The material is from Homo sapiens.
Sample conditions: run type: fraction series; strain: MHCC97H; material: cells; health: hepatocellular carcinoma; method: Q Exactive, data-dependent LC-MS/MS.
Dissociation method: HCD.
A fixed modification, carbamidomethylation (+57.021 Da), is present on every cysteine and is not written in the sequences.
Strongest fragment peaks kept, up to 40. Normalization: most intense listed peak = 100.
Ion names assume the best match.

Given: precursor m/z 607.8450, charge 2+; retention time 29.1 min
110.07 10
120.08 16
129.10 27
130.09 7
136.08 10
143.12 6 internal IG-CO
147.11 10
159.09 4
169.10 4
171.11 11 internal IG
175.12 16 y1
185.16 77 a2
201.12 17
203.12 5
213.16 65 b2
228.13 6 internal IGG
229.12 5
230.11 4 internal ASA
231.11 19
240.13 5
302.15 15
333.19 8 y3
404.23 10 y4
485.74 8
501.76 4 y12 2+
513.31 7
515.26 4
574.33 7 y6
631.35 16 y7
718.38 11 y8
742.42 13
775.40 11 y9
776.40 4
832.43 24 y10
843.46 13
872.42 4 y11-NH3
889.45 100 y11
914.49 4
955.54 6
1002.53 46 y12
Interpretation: LVIGGGSGGLASAR (prob. 0.99)
Modified residues: none
Theoretical neutral mass: 1213.6779 Da
Error: -2.0 ppm
Protein: Glutathione reductase, mitochondrial (GSR, P00390)
Protein positions: 68-81
Observed mass: 1213.675 Da
Order taken from the database: L1-V2, G9-L10, S12-A13